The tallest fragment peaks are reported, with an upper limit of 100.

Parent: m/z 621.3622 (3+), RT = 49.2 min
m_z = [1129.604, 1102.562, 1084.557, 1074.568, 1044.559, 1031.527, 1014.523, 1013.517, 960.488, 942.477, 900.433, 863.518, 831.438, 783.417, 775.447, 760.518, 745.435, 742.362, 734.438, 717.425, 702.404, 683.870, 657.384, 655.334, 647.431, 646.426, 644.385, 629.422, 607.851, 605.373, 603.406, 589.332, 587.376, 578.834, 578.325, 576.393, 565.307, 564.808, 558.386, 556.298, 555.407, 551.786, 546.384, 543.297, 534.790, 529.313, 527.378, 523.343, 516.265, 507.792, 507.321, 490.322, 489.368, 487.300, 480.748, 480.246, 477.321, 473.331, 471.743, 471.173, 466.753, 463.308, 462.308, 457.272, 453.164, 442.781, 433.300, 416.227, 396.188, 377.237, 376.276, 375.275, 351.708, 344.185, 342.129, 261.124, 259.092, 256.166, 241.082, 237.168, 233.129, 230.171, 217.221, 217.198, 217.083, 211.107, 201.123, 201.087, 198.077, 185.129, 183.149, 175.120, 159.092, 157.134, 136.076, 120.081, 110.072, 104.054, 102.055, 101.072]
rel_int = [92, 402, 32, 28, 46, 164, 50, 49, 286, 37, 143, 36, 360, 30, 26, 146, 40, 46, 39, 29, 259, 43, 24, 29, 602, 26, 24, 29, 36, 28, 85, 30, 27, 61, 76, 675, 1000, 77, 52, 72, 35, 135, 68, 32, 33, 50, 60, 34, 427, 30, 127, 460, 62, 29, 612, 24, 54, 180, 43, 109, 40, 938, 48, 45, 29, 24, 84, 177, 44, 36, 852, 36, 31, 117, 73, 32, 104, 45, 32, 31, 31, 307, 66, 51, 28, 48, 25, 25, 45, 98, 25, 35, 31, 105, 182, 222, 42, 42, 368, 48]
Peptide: [TMT6plex]-FLPDEEAALALSK[TMT6plex]
ID confidence: firm, 99%
Mods: a TMT 6/10/11-plex tag on the N-terminus and a TMT 6/10/11-plex tag on K13 | Chemical formula: C80[13C]8H142N16[15N]2O25 | From protein: Cullin-7 (Cul7, D3ZEF4) | Protein positions: 1005-1017
Peak identities: 102.055 -> imm E, 120.081 -> imm F, 157.134 -> AL-CO internal, 185.129 -> AL internal, 201.087 -> EA internal, 201.123 -> LS internal, 230.171 -> cleaved tag, 241.082 -> EE-H2O internal, 256.166 -> AAL internal, 259.092 -> EE internal, 342.129 -> PDE internal, 376.276 -> y_1+, 377.237 -> b_1+, 463.308 -> y_2+, 471.173 -> PDEE internal, 490.322 -> b_2+, 558.386 -> y_3-H2O+, 576.393 -> y_3+, 587.376 -> b_3+, 629.422 -> y_4-H2O+, 647.431 -> y_4+, 702.404 -> b_4+, 760.518 -> y_5+, 831.438 -> b_5+, 942.477 -> b_6-H2O+, 960.488 -> b_6+, 1013.517 -> b_7-H2O+, 1014.523 -> b_7-H2O+ isotope, 1031.527 -> b_7+, 1074.568 -> a_8+, 1084.557 -> b_8-H2O+, 1102.562 -> b_8+

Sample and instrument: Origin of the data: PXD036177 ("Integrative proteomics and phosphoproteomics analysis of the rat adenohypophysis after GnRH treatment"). The sample comes from Rattus norvegicus. Sample conditions: material: adenohypophysis; multiplexed conditions: negative control and GnRH (gonadorelin) treated. Protease: trypsin. Spectra were recorded on Q Exactive HF using HCD fragmentation.